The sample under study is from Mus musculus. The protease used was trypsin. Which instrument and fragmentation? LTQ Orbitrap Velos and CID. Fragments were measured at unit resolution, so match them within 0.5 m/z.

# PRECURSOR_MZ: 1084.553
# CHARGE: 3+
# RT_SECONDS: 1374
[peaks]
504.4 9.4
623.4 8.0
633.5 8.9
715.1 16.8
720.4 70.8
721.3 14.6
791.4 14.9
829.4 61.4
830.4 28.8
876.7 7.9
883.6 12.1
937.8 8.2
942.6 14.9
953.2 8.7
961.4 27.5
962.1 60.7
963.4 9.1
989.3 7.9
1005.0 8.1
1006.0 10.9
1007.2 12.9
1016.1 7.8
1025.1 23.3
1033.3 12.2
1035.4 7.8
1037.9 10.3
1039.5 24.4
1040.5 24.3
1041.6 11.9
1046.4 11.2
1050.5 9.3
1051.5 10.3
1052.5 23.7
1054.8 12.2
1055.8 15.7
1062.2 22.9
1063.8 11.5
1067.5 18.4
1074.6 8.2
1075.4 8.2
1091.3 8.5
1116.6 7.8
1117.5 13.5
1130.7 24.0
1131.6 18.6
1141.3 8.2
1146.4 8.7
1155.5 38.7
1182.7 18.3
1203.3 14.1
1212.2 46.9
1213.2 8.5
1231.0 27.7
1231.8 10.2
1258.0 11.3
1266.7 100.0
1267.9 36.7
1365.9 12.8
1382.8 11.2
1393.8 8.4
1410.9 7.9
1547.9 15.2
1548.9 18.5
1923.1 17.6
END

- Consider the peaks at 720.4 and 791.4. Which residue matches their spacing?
  Subtraction gives 71.0, which matches the residue mass of alanine (A) (71.0).

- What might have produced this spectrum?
  (tmt)-SNSSDAPGEESSSETEK(tmt)EIPVEQK(tmt)
Probability: 0.99

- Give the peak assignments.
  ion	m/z
y2	504.4
y3	633.5
y5	829.4
y6	942.6
y8 2+	715.1
y12 2+	937.8
y14 2+	1025.1
y17 2+	1182.7
y18 2+	1231.0
y19 2+	1266.7
b5	720.4
b6	791.4
b9	1074.6
b17 2+	1091.3
b18 2+	1155.5
b19 2+	1212.2
y8-H2O	1410.9
y14-H2O 2+	1016.1
b22-H2O 2+	1365.9
a9	1046.4
b10 or b19-H2O 2+	1203.3
b5 M+1	721.3
y5 M+1	830.4

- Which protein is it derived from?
  Nucleolar RNA helicase 2 (Ddx21, Q9JIK5), residues 233 to 256.